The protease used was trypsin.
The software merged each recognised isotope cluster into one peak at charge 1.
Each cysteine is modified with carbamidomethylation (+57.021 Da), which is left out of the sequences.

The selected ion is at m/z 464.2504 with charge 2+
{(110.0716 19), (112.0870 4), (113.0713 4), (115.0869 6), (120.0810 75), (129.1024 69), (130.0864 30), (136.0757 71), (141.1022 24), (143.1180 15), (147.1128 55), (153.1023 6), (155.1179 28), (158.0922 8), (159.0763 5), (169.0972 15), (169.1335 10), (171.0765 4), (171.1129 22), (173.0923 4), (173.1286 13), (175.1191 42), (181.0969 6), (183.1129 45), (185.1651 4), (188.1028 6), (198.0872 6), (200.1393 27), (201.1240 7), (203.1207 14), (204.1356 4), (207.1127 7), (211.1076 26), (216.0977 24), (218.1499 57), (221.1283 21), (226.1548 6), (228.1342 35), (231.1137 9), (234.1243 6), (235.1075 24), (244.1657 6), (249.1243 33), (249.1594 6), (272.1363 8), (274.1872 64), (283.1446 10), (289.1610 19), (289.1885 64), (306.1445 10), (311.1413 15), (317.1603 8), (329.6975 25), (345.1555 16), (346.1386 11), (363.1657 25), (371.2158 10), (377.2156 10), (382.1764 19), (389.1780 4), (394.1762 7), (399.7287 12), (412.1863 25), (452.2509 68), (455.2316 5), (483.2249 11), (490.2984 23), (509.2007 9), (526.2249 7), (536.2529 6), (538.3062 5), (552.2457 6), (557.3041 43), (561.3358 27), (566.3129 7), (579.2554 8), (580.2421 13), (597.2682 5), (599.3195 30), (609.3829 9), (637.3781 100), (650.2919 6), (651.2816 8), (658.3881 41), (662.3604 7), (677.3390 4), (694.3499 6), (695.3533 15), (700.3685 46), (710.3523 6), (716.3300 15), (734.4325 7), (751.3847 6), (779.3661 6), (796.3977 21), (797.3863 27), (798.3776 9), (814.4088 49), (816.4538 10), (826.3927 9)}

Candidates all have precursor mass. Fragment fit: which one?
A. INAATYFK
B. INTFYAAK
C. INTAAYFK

Answer: B

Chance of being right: 0.99
Peak identities: immonium F (120.0810), immonium Y (136.0757), y1-H2O (129.1024), y4 (452.2509), y3 (289.1885), y2 (218.1499), y1 (147.1128), y7 (814.4088), y6 (700.3685), b2 (228.1342), y1-NH3 (130.0864), y5 (599.3195), a2 (200.1393), y7-NH3 (797.3863), b2-NH3 (211.1076), internal-TFY (412.1863), internal-NTF (363.1657), y7-H2O (796.3977), internal-FYA (382.1764), internal-NTF-H2O (345.1555), internal-TFYA (483.2249), internal-YAA (306.1445), y2-NH3 (201.1240), internal-TFY-H2O (394.1762), b6 (710.3523)